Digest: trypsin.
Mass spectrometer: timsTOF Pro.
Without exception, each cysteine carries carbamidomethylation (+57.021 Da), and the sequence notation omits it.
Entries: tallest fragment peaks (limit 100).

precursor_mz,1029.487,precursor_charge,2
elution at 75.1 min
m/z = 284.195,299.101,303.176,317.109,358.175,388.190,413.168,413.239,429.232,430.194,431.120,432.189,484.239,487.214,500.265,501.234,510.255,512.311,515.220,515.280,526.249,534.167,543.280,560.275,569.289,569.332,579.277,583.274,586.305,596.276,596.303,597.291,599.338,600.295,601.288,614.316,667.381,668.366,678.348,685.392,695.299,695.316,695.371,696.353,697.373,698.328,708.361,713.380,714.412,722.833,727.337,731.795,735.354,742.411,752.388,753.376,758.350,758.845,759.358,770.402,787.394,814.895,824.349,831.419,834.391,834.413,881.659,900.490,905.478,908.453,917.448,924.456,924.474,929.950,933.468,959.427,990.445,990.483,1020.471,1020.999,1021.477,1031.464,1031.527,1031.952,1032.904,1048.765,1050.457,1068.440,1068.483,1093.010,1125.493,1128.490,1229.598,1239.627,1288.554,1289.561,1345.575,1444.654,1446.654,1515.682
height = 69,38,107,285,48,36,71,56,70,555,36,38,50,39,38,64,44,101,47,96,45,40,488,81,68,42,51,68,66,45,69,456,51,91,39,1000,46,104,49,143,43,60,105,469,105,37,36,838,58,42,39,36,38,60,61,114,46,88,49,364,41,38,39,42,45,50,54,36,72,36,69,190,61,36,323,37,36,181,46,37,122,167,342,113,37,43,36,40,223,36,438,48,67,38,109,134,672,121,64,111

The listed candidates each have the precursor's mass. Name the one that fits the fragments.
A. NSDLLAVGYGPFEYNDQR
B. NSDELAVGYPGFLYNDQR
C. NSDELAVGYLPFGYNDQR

Selected: A, NSDLLAVGYGPFEYNDQR.

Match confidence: firm, 99%
Fragment matches:
m/z 284.195: internal LAV
m/z 299.101: b3-H2O
m/z 303.176: y2
m/z 317.109: b3
m/z 413.168: b4-NH3
m/z 413.239: internal DLLA
m/z 429.232: internal SDLL
m/z 430.194: b4
m/z 515.220: y4-NH3
m/z 515.280: a5
m/z 526.249: b5-NH3
m/z 543.280: b5
m/z 596.303: b6-H2O
m/z 597.291: b6-NH3
m/z 614.316: b6
m/z 685.392: a7
m/z 695.316: y5
m/z 695.371: b7-H2O
m/z 696.353: b7-NH3
m/z 713.380: b7
m/z 722.833: y12++
m/z 742.411: a8
m/z 752.388: b8-H2O
m/z 753.376: b8-NH3
m/z 758.350: y13++
m/z 770.402: b8
m/z 814.895: y14++
m/z 824.349: y6
m/z 905.478: a9
m/z 933.468: b9
m/z 990.483: b10
m/z 1020.471: p-H2O++
m/z 1050.457: y8-H2O
m/z 1068.483: y8
m/z 1125.493: y9
m/z 1288.554: y10
m/z 1289.561: y10 M+1
m/z 1345.575: y11
m/z 1444.654: y12
m/z 1515.682: y13